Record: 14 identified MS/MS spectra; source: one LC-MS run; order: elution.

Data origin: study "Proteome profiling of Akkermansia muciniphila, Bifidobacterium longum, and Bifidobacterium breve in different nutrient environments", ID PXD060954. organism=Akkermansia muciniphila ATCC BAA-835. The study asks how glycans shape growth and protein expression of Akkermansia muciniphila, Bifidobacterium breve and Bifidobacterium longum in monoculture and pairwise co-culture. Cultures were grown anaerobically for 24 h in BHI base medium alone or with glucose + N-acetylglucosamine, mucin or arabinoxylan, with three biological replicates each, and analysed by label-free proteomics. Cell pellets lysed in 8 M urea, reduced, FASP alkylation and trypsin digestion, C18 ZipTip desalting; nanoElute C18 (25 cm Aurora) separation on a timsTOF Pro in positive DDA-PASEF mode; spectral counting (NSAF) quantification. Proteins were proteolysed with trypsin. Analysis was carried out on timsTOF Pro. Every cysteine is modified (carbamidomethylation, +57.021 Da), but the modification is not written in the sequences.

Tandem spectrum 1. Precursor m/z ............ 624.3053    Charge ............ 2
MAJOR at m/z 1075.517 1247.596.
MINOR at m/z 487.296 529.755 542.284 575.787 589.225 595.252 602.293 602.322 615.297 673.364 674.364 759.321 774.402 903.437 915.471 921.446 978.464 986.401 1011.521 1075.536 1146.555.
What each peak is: 487.296: y5, 529.755: y11-NH3^2+, 589.225: int(PGM[Oxidation]TAD), 602.322: y6, 615.297: prec-H2O^2+, 673.364: y7, 774.402: y8, 903.437: y9-H2O, 921.446: y9, 978.464: y10, 1011.521: y11-CH4SO, 1075.517: y11, 1146.555: y12, 1247.596: prec
Call: TAPGM[Oxidation]TADGIAAR
Probability: 0.99
Modifications: oxidation on M5
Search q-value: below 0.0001
Residues the ladder does not order: G9-R13

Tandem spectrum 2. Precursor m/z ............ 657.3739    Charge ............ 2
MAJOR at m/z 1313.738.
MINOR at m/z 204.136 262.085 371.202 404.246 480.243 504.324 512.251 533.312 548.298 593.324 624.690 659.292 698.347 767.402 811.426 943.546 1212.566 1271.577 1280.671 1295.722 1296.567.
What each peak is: 204.136: y2, 371.202: b4, 404.246: y4, 593.324: y12^2+, 698.347: b7, 811.426: b8, 943.546: y9, 1313.738: prec
Call: KNAGPTELVTVGK
Probability: 0.90
Modifications: none
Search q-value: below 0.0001
Residues the ladder does not order: N2-G4, P5-E7, T10-V11, G12-K13

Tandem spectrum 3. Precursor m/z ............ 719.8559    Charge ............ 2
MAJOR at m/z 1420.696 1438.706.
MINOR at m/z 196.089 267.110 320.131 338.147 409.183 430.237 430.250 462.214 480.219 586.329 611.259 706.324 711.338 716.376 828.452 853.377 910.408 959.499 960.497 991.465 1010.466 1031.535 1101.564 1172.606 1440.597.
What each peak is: 267.110: b2, 320.131: b3-H2O, 338.147: b3, 409.183: b4, 430.237: y4, 462.214: b5-H2O, 480.219: b5, 586.329: y6, 611.259: b6, 706.324: b7-H2O, 711.338: prec-NH3^2+, 828.452: y8, 853.377: b8, 910.408: b9, 959.499: y9, 991.465: b10-H2O, 1101.564: y11, 1172.606: y12, 1438.706: prec
Call: EHAAAMIEGVPGTR
Probability: 0.99
Modifications: none
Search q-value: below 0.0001
Residues the ladder does not order: E1-H2, I7-E8, P11-R14

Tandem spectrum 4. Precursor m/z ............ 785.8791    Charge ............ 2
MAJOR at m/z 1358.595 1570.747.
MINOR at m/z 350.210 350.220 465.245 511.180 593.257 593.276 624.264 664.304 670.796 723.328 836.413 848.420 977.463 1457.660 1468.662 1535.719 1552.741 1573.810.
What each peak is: 350.220: b3, 465.245: b4, 511.180: int(HDEE), 593.276: y5, 664.304: y6, 670.796: y12-H2O^2+, 723.328: b6, 836.413: b7, 848.420: y8, 977.463: y9, 1358.595: y12, 1457.660: y13, 1570.747: prec
Call: LVHDEELAAAMSER
Probability: 0.99
Modifications: none
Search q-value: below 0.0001
Residues the ladder does not order: A10-R14

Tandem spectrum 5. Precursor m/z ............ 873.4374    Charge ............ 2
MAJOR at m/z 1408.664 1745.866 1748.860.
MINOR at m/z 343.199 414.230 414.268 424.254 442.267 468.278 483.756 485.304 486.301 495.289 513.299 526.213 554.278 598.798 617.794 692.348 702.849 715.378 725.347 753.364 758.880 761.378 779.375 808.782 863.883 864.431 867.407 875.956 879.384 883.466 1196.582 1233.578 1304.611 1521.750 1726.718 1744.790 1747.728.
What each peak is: 343.199: b4, 414.268: a5, 424.254: b5-H2O, 442.267: b5, 495.289: b6-H2O, 513.299: b6, 692.348: y6, 758.880: y14^2+, 761.378: y7-H2O, 779.375: y7, 864.431: prec-H2O^2+, 1233.578: y11, 1304.611: y12, 1745.866: prec
Call: AGTLVAPNGWSPEHGPR
Probability: 0.90
Modifications: none
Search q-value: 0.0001
Residues the ladder does not order: A1-T3, P7-W10, P12-R17

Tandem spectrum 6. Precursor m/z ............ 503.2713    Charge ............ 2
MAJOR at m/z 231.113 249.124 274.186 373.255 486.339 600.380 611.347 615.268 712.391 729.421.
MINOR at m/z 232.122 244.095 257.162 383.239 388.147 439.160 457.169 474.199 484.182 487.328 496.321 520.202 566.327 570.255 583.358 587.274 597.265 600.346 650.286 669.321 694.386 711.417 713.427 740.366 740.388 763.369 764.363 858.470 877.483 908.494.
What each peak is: 249.124: a2, 257.162: y2-NH3, 274.186: y2, 373.255: y3, 388.147: b3-H2O, 486.339: y4, 520.202: b4, 583.358: y5-NH3, 600.380: y5, 711.417: y6-H2O, 712.391: y6-NH3, 729.421: y6
Call: EFENIVVR
Probability: 0.99
Modifications: none
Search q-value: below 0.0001
Residues the ladder does not order: E1-F2, V7-R8

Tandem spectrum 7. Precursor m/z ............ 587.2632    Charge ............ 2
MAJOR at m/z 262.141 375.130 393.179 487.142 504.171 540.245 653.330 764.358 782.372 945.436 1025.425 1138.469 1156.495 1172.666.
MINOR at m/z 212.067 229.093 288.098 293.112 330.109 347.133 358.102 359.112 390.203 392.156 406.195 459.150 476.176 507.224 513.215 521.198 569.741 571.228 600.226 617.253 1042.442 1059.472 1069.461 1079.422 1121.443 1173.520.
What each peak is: 212.067: b2-NH3, 229.093: b2, 262.141: y2, 293.112: int(YE), 375.130: b3-NH3, 390.203: int(ELF), 392.156: b3, 393.179: y3, 406.195: int(YEL), 504.171: b4-NH3, 507.224: int(LFMD), 521.198: b4, 540.245: y4, 617.253: b5-NH3, 653.330: y5, 764.358: y6-H2O, 782.372: y6, 945.436: y7, 1042.442: y8-NH3, 1059.472: y8, 1173.520: prec
Call: NNYELFMDK
Probability: 0.99
Modifications: none
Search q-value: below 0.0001
Residues the ladder does not order: D8-K9

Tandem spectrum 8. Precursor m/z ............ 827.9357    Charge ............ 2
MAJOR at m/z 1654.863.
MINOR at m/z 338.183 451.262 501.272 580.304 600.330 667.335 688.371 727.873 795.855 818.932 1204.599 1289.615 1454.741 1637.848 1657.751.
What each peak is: 338.183: b3, 451.262: b4, 580.304: b5, 667.335: b6, 727.873: y13^2+, 818.932: prec-H2O^2+, 1204.599: y11, 1454.741: y13, 1654.863: prec
Call: SLHIESTENALAELK
Probability: 0.90
Modifications: none
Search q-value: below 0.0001
Residues the ladder does not order: S1-L2, T7-K15

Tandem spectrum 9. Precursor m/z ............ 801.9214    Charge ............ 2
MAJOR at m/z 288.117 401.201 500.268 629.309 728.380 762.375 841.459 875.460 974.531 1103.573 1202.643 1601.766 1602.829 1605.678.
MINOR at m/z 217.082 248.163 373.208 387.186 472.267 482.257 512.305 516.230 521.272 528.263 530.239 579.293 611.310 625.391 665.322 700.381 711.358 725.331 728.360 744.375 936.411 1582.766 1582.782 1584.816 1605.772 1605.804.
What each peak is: 217.082: b2, 248.163: y2, 288.117: b3, 373.208: a4, 401.201: b4, 482.257: b5-H2O, 500.268: b5, 521.272: y4, 611.310: b6-H2O, 629.309: b6, 665.322: y6, 700.381: a7, 728.380: b7, 744.375: y7-H2O, 762.375: y7, 841.459: b8, 875.460: y8, 974.531: y9, 1103.573: y10, 1202.643: y11, 1602.829: prec
Call: TDALVEVIPSGCLTK
Probability: 0.99
Modifications: only the fixed ones
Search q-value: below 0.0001
Residues the ladder does not order: T1-D2, S10-G11, C12-L13, T14-K15

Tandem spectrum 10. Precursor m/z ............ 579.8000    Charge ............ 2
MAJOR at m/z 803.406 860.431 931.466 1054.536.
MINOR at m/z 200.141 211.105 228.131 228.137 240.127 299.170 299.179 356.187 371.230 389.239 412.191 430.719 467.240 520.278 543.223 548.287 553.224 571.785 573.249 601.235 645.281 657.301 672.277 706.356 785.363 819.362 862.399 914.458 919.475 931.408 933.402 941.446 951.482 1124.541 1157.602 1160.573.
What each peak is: 200.141: a2, 211.105: b2-NH3, 228.137: b2, 299.170: b3, 371.230: y3-H2O, 389.239: y3, 430.719: y7^2+, 520.278: y4, 657.301: int(PWMEL), 706.356: y5, 803.406: y6, 860.431: y7, 931.466: y8
Call: NIAGPWMELK
Probability: 0.99
Modifications: none
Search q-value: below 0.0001
Residues the ladder does not order: N1-I2, E8-K10

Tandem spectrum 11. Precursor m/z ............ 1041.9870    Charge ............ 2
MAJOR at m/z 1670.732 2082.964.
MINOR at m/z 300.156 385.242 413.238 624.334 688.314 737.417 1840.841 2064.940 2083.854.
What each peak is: 300.156: b3, 385.242: a4, 413.238: b4, 624.334: b6, 688.314: y6, 737.417: b7, 1670.732: y14, 1840.841: y16, 2082.964: prec
Call: LEGIPNLSFYCTGGHFDR
Probability: 0.90
Modifications: only the fixed ones
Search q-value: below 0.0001
Residues the ladder does not order: L1-E2, P5-N6, S8-T12, G13-R18

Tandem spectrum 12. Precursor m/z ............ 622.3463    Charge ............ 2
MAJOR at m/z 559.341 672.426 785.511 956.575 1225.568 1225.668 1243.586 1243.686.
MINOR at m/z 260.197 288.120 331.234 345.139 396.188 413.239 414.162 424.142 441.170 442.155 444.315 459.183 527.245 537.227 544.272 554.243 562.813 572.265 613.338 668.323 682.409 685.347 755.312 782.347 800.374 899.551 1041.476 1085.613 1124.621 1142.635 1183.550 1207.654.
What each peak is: 260.197: y2, 288.120: b3, 331.234: y3, 345.139: b4, 413.239: int(LDLA), 441.170: b5-H2O, 442.155: b5-NH3, 444.315: y4, 459.183: b5, 544.272: a6, 559.341: y5, 562.813: y11-H2O^2+, 572.265: b6, 613.338: prec-H2O^2+, 668.323: b7-NH3, 672.426: y6, 685.347: b7, 785.511: y7, 800.374: b8, 899.551: y8, 956.575: y9, 1085.613: y10, 1124.621: y11-H2O, 1142.635: y11, 1243.686: prec
Call: TGEGNLLDLAIK
Probability: 0.99
Modifications: none
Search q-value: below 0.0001
Residues the ladder does not order: I11-K12

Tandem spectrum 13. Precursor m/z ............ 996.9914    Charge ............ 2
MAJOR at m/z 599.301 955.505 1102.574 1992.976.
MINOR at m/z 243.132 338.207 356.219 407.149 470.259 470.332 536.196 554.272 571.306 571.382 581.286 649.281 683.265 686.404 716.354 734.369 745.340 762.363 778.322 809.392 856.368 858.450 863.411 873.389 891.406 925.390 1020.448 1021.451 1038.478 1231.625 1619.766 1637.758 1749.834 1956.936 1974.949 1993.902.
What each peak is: 243.132: b2, 338.207: b3-H2O, 356.219: b3, 470.259: b4, 470.332: y4, 536.196: int(NEYE), 571.306: a5, 571.382: y5, 581.286: b5-H2O, 599.301: b5, 686.404: y6, 734.369: a6, 745.340: b6-NH3, 762.363: b6, 858.450: y8, 863.411: a7, 873.389: b7-H2O, 891.406: b7, 955.505: y9, 1021.451: b8-NH3, 1038.478: b8, 1102.574: y10, 1231.625: y11, 1619.766: y14-H2O, 1637.758: y14, 1992.976: prec
Call: ELLNEYEFPGDDTPIIK
Probability: 0.99
Modifications: none
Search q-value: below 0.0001
Residues the ladder does not order: E1-L2, G10-D11, P14-K17

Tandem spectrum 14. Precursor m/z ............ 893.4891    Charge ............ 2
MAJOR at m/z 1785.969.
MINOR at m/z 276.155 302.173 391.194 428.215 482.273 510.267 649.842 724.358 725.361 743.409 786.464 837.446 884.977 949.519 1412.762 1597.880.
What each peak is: 276.155: y2, 302.173: b3, 482.273: a5, 510.267: b5, 649.842: b12^2+, 724.358: b7, 786.464: y7, 837.446: b8, 884.977: prec-NH3^2+, 949.519: y8, 1597.880: y14, 1785.969: prec
Call: STLAHDVLYLNALVEK
Probability: 0.90
Modifications: none
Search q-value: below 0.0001
Residues the ladder does not order: S1-T2, A4-H5, D6-V7, L10-A12, L13-V14, E15-K16